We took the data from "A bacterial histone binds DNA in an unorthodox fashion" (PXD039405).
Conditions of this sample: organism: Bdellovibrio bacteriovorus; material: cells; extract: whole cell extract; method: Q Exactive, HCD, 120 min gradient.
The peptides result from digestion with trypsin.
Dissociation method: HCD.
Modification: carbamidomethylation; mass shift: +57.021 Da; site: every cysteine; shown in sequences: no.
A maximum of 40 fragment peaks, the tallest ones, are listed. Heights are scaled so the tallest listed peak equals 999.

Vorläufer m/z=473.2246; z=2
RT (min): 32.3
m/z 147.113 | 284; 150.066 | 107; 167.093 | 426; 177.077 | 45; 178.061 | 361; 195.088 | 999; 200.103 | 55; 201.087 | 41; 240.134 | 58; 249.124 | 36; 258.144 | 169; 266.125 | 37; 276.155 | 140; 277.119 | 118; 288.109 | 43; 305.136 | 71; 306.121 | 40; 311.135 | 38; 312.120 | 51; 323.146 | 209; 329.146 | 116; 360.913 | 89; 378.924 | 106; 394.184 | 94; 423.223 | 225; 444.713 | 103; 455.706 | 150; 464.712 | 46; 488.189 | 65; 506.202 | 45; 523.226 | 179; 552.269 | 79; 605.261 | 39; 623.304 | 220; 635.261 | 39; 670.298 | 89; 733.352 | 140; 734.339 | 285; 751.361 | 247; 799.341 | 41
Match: GHQAEFEK 0.99
Chemical formula: C41H60N12O14; Intensity explained: 81%; Taxon: Bdellovibrio bacteriovorus
Assigned peaks:
147.11	y1
167.09	a2
177.08	b2-18
195.09	b2
200.10	internal QA
201.09	internal AE
249.12	internal EF-28
258.14	y2-18
266.13	internal HQ
276.16	y2
277.12	internal EF
305.14	b3-18
306.12	b3-17
311.14	internal QAE-18
323.15	b3
329.15	internal QAE
394.18	b4
423.22	y3
444.71	y7(2+)
464.71	parent-17(2+)
506.20	b5-17
523.23	b5
552.27	y4
623.30	y5
670.30	b6
733.35	y6-18
734.34	y6-17
751.36	y6
799.34	b7